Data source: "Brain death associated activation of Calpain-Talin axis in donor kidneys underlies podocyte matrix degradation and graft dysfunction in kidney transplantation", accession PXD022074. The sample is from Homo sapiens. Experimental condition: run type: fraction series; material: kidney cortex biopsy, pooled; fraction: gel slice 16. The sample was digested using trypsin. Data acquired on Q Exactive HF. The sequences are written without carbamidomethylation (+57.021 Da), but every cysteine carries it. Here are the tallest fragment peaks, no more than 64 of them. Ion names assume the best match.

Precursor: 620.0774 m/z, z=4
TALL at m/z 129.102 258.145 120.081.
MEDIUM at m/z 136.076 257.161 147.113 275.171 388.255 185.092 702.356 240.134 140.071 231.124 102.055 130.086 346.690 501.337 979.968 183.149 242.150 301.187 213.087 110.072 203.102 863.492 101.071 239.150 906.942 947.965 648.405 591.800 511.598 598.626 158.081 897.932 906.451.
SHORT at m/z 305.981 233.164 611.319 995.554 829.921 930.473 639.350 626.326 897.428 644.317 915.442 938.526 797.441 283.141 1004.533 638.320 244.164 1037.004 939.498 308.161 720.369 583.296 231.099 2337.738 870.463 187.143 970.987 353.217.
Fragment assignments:
147.11: y1
275.17: y2
388.26: y3
501.34: y4
648.41: y5
863.49: y8
639.35: y12++
870.46: y16++
626.33: y17+++
231.10: b2
915.44: b17++
129.10: y1-H2O
130.09: y1-NH3
257.16: y2-H2O
258.15: y2-NH3
930.47: y17-NH3++
213.09: b2-H2O
720.37: b6-H2O
591.80: b10-H2O++
906.45: b17-H2O++
906.94: b17-NH3++
979.97: b18-H2O++
1037.00: b19-NH3++
102.06: a1
203.10: a2
242.15: IQ internal
101.07: imm(Q)
110.07: imm(H)
120.08: imm(F)
136.08: imm(Y)
Candidate: ETLEKHYGNKPIGM[Oxidation]GGTFIIQK (probable, 90%)
Mods: oxidation on M14
Formula: C111H177N29O33S
Intensity explained: 64%
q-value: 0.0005
From protein: Ester hydrolase C11orf54 (C11orf54, Q9H0W9)
Residues: 190-211
Observed mass: 2476.280 Da